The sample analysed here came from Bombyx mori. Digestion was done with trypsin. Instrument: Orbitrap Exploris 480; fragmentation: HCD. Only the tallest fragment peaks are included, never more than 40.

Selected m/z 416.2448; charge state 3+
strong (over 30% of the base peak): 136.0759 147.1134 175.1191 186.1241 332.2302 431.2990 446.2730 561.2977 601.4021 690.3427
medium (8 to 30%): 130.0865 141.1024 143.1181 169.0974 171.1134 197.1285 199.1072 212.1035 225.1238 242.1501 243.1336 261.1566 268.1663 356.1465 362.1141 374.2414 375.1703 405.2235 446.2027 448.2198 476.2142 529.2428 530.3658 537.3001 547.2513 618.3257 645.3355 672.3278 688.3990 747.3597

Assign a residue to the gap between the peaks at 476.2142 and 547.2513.
Peak-to-peak difference 71.0371; matches alanine (A), residue mass 71.0371.

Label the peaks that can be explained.
147.1134	y1
332.2302	y2
431.2990	y3
530.3658	y4
601.4021	y5
199.1072	b2
476.2142	b4
547.2513	b5
130.0865	y1-NH3
529.2428	b5-H2O
171.1134	a2
448.2198	a4
242.1501	internal AVA
446.2027	internal PNYA
136.0759	imm. Y

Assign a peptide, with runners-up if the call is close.
TPNYAVAVVK(cam)K, 90%

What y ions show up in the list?
y1, y2, y3, y4 and y5.